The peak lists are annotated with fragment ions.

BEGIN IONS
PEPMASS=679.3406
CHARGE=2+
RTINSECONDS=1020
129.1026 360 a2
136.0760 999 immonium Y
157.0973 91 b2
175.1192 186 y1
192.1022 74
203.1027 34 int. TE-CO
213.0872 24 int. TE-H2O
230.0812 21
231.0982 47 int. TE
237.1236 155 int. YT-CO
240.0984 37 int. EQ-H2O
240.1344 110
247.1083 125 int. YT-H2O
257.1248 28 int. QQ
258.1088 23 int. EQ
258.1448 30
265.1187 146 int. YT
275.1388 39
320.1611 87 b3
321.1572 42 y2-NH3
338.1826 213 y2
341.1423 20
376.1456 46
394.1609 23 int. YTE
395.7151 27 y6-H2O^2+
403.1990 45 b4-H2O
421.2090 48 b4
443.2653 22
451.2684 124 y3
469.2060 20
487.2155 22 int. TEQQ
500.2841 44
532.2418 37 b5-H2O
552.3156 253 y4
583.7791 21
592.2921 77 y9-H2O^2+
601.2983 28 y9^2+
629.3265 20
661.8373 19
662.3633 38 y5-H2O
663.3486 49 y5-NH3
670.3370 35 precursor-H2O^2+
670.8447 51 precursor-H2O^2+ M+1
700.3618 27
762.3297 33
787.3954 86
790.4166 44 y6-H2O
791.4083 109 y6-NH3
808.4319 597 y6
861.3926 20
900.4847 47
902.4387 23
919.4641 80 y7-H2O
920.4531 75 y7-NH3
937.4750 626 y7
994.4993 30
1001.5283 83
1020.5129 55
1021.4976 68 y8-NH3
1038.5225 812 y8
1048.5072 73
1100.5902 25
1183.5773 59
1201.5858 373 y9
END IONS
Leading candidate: GVYTEQQTLYR
Probability correct: 99%
Bond coverage: 8 of 10; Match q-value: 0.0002; Protein: Uroporphyrin-III C-methyltransferase, putative (VC_0118, Q9KVM3); Residues: 318-328; Measured neutral mass: 1356.667 Da
Likely interfering peptide: GTVVTISAEGPQAK [z=2] - b3 258.1448 | y4 443.2653 | y5 500.2841 | y6 629.3265 | y7 700.3618 | y8 787.3954 | y9 900.4847 | y10 1001.5283 | y11 1100.5902

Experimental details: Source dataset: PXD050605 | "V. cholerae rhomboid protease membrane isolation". The analysed material came from Vibrio cholerae O1 biovar El Tor str. N16961. Sample conditions: strain: N16961; material: membrane fraction; fraction: gel band 10. Cleavage enzyme: trypsin. Note that the instrument was Orbitrap Fusion Lumos.